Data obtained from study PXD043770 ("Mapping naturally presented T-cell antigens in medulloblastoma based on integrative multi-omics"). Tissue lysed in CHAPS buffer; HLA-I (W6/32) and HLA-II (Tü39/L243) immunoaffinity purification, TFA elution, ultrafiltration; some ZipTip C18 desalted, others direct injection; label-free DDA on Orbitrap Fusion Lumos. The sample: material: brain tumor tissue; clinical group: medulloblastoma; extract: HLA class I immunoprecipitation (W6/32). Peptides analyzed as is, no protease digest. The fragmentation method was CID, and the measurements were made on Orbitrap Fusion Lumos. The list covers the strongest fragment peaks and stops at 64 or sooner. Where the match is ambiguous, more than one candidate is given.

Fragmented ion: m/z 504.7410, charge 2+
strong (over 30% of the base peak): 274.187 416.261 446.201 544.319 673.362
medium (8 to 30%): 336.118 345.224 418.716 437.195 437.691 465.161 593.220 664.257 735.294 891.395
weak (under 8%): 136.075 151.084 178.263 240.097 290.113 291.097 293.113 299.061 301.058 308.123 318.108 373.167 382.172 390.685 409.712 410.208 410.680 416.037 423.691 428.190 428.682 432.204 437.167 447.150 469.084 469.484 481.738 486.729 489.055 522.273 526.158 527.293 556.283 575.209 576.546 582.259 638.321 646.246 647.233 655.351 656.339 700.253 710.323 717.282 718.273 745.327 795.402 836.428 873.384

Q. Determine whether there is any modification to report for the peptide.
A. No modification to report.

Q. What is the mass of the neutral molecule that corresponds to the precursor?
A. From (m/z − 1.00728) × 2 we get 1007.467 Da.

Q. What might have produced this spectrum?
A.
* DGYEQAARV | 0.99

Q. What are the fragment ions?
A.
136.075,immonium Y
274.187,y2
293.113,int YE
308.123,a3
318.108,b3-H2O
336.118,b3
345.224,y3
409.712,y7-H2O++
416.261,y4
418.716,y7++
437.167,a4
437.195,b8-H2O++
437.691,b8-NH3++
446.201,b8++
447.150,b4-H2O
465.161,b4
527.293,y5-NH3
544.319,y5
575.209,b5-H2O
593.220,b5
646.246,b6-H2O
647.233,b6-NH3
655.351,y6-H2O
656.339,y6-NH3
664.257,b6
673.362,y6
717.282,b7-H2O
718.273,b7-NH3
735.294,b7
836.428,y7
873.384,b8-H2O
891.395,b8

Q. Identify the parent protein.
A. T-complex protein 1 subunit epsilon (CCT5, P48643), residues 135 to 143.

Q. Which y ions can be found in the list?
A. y2, y3, y4, y5, y6 and y7.

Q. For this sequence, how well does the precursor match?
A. Theoretical m/z 504.7409; mass error +0.2 ppm.